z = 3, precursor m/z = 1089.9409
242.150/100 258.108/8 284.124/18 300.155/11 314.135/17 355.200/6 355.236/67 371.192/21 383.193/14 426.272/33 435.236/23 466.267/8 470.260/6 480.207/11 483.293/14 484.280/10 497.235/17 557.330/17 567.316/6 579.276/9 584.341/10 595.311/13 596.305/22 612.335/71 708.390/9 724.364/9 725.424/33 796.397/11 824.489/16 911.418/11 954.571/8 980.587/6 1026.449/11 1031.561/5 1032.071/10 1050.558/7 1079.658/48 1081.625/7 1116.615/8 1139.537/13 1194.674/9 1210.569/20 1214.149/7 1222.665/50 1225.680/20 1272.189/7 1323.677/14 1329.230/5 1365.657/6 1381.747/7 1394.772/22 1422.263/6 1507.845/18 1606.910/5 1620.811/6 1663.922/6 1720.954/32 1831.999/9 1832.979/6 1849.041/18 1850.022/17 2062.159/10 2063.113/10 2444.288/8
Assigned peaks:
b2 242.150
b6 612.335
b3 355.236
b24++ 1222.665
y10 1079.658
b4 426.272
b7 725.424
y17 1720.954
y13 1394.772
internal-PDAVNV 596.305
internal-LAGE 371.192
y14 1507.845
internal-PDA 284.124
y18 1849.041
y5 557.330
internal-PDAVN 497.235
b8 824.489
b5 483.293
internal-VPDA 383.193
internal-GEL 300.155
y20++ isotope 1032.071
y20 2062.159
a6 584.341
y11 1194.674
y18-NH3 1831.999
b24 2444.288
internal-AGE 258.108
y22++ 1116.615
b24-NH3++ 1214.149
y25++ 1272.189
y16 1663.922
y9 980.587
y15 1606.910
y20++ 1031.561
Possible identities:
- (cam)-LALAGELVPDAVNVQGGVIAEDVRPGLPLAEK, probability 0.75
- anything else, probability 0.25
Observed mass: 3266.801 Da

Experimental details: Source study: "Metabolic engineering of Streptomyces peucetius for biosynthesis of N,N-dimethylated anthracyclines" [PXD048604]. Organism: Streptomyces peucetius subsp. caesius. The protein sample was treated with trypsin for digestion. Spectra from Q Exactive HF, fragmentation method HCD.